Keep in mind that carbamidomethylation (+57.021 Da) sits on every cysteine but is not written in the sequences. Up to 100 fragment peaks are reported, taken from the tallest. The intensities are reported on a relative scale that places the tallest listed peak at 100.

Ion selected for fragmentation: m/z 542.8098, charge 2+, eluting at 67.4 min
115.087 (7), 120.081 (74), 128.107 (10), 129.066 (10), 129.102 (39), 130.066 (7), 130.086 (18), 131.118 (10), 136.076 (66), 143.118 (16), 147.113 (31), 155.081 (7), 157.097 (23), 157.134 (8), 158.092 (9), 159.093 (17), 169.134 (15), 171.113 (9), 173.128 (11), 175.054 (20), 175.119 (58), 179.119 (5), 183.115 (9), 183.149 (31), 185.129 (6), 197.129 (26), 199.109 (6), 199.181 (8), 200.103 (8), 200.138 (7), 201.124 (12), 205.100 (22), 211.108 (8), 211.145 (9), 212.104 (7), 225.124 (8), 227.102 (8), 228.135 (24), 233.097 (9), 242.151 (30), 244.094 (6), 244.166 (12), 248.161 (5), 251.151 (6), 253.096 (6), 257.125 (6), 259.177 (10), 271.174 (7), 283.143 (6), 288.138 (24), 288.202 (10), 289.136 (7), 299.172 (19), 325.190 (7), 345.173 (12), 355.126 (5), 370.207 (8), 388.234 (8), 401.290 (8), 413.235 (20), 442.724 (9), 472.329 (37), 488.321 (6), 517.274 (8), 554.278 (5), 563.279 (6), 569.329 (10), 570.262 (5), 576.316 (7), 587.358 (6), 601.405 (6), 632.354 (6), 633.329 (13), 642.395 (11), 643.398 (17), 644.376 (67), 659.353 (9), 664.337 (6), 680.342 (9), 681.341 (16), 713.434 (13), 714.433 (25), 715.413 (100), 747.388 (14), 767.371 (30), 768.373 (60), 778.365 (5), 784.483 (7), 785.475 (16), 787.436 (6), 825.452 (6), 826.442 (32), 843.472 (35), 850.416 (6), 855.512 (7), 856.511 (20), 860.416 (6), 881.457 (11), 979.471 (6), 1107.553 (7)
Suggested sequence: AGLQAGDALIR
ID confidence: confident, 99%
Modified residues: none
Elemental formula: C46H81N15O15
Calculated mass: 1083.6037 Da
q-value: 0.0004
Protein match: PDZ and LIM domain protein Zasp (A0A8R2R3L2)
Peaks accounted for: y1+ 175.119; y2+ 288.202; y3+ 401.290; y4+ 472.329; y5+ 587.358; y6+ 644.376; y7+ 715.413; y8+ 843.472; b2+ 129.066; b3+ 242.151; b4+ 370.207; y1-NH3+ 158.092; y2-NH3+ 271.174; y8-H2O+ 825.452; y8-NH3+ 826.442; y8-H2O++ 413.235; int(AGD) 244.094; int(QAG) 257.125
Likely also present: LNAAAGISPLR (2+), giving b2+ 228.135; b3+ 299.172; y6+ 642.395; y7+ 713.434; y9+ 855.512

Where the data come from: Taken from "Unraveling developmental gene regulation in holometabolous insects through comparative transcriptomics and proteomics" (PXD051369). The sample was prepared from Bombyx mori. Proteins were digested with trypsin. Peptides were fragmented with HCD and the spectra were recorded on Orbitrap Exploris 480.